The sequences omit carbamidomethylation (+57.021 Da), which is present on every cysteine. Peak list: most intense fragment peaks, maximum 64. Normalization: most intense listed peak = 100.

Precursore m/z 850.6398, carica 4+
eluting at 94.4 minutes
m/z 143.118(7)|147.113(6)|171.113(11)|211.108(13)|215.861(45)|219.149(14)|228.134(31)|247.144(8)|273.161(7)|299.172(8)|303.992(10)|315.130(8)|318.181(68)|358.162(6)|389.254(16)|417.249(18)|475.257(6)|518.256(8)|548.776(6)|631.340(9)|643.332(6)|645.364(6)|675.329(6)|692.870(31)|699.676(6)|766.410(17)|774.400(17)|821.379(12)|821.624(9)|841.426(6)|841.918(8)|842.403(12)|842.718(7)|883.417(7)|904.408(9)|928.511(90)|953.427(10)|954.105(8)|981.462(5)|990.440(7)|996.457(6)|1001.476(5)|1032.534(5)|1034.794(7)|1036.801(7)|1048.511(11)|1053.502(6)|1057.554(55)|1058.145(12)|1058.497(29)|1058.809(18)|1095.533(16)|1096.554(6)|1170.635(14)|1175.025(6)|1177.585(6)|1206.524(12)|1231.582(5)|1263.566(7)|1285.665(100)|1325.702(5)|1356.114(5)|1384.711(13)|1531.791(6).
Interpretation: VQADQFWLSFEGRPM[Oxidation]DDEHPLEEYGLM[Oxidation]K
Reliability: 90%
Lower-ranked matches: none
Mods: oxidation on M15 and oxidation on M27; Formula: C151H219N37O49S2; Intensity explained: 17%; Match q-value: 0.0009; Protein's organism: Bos taurus; Observed mass: 3398.530 Da
Peak assignments:
m/z 143.118(7) (n/a)|147.113(6) (y1)|171.113(11) (n/a)|211.108(13) (b2-NH3)|215.861(45) (n/a)|219.149(14) (n/a)|228.134(31) (b2)|247.144(8) (n/a)|273.161(7) (n/a)|299.172(8) (b3)|303.992(10) (n/a)|315.130(8) (n/a)|318.181(68) (n/a)|358.162(6) (n/a)|389.254(16) (n/a)|417.249(18) (n/a)|475.257(6) (n/a)|518.256(8) (n/a)|548.776(6) (n/a)|631.340(9) (n/a)|643.332(6) (n/a)|645.364(6) (n/a)|675.329(6) (n/a)|692.870(31) (n/a)|699.676(6) (n/a)|766.410(17) (n/a)|774.400(17) (n/a)|821.379(12) (n/a)|821.624(9) (n/a)|841.426(6) (n/a)|841.918(8) (n/a)|842.403(12) (n/a)|842.718(7) (n/a)|883.417(7) (n/a)|904.408(9) (y22(3+))|928.511(90) (n/a)|953.427(10) (y23(3+))|954.105(8) (n/a)|981.462(5) (y8-NH3)|990.440(7) (n/a)|996.457(6) (y16(2+))|1001.476(5) (n/a)|1032.534(5) (n/a)|1034.794(7) (n/a)|1036.801(7) (n/a)|1048.511(11) (n/a)|1053.502(6) (n/a)|1057.554(55) (n/a)|1058.145(12) (y26(3+))|1058.497(29) (b9-NH3)|1058.809(18) (n/a)|1095.533(16) (y9)|1096.554(6) (n/a)|1170.635(14) (n/a)|1175.025(6) (n/a)|1177.585(6) (n/a)|1206.524(12) (y20(2+))|1231.582(5) (n/a)|1263.566(7) (n/a)|1285.665(100) (n/a)|1325.702(5) (n/a)|1356.114(5) (y22(2+))|1384.711(13) (n/a)|1531.791(6) (n/a).
Probable co-eluting peptide: AVFVDLEPTVIDEVR (2+), giving b2 (171.113) | b3 (318.181) | b4 (417.249) | y4 (518.256) | y5 (631.340) | b6 (645.364) | b7 (774.400) | y8 (928.511) | y9 (1057.554) | y10 (1170.635) | y11 (1285.665) | y13 (1531.791)

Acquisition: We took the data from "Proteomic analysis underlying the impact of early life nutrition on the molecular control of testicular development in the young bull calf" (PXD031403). This one is from Bos taurus. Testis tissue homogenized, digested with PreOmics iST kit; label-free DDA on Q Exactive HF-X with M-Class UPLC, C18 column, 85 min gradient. The sample: material: testes parenchyma. Proteolysis: trypsin. Acquired with HCD fragmentation.